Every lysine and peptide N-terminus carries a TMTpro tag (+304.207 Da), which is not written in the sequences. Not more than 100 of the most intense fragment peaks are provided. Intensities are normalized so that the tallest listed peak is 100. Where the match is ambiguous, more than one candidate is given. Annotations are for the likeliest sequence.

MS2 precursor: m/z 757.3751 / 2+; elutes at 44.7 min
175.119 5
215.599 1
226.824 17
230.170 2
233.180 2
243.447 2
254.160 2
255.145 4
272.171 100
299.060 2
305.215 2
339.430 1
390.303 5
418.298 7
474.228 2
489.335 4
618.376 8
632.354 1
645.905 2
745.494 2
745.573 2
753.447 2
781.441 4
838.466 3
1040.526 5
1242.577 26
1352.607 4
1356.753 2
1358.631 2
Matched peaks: 175.119 is y1 +R, 272.171 is y2 +P, 474.228 is y4 +SD, 418.298 is b1 +I, 489.335 is b2 +A, 618.376 is b3 +E, 781.441 is b4 +Y, 838.466 is b5 +G, 1040.526 is b7 +SD, 1242.577 is b9 +SD, 254.160 is y2-18, 255.145 is y2-17, 390.303 is a1, 753.447 is a4, 305.215 is cleaved tag
Sequence: IAEYGSDSDPR (prob. 0.99)
Matched intensity: 81%
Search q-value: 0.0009
Protein: Serine protein kinase (prkA, Q6MR70)
Protein positions: 275-285
Observed mass: 1512.736 Da
Stretches of unproven order: S6-D7, S8-D9

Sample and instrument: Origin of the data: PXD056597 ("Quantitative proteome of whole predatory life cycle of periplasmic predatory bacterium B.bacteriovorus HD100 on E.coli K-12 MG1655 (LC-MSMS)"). The sample was prepared from Bdellovibrio bacteriovorus HD100. Conditions of this sample: strain: HD100 and K-12 MG1655; material: cell pellet; genotype: wild type; medium: Ca/HEPES buffer. Proteins were proteolysed with trypsin. For these measurements the instrument was Orbitrap Fusion Lumos.